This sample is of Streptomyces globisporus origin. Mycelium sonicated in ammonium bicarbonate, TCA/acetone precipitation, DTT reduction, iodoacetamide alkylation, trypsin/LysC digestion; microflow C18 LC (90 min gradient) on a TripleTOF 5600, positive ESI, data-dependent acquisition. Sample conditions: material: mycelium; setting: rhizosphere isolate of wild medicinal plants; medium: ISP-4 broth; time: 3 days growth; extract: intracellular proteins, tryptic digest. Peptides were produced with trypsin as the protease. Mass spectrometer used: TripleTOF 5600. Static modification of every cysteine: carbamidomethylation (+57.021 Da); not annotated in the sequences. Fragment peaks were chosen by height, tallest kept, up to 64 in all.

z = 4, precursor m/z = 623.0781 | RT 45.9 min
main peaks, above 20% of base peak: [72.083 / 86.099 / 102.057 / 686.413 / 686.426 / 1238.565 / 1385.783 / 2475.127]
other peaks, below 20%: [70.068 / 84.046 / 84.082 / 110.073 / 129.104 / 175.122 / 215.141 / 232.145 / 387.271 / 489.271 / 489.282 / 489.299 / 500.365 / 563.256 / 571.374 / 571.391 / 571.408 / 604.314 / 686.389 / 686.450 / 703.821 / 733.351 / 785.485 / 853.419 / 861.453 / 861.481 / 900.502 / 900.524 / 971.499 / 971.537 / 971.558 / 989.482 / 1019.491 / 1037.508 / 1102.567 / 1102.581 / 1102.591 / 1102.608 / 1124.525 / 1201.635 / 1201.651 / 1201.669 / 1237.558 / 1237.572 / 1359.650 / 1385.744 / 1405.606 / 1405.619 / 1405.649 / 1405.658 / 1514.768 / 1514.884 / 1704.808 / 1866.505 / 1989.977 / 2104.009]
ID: HCNGADRAELLPAIADVDAILVR
Reliability: high
Chemical formula: C106H177N33O34S
Calculated mass: 2488.2856 Da
Cleavages seen: 10 of 22
Precursor neutral mass: 2488.283 Da
Residues whose order the peaks leave open: H1-L11, P12-A13, L21-V22
Ion assignments: 86.099 = imm. L/I, 686.426 = y6, 72.083 = imm. V, 110.073 = imm. H, 1405.658 = b13, 900.524 = y8, 1237.572 = b11, 84.046 = imm. E-H2O, 971.558 = y9, 175.122 = y1, 500.365 = y4, 571.391 = y5, 1704.808 = b16, 387.271 = y3, 1989.977 = b19, 785.485 = y7, 70.068 = imm. P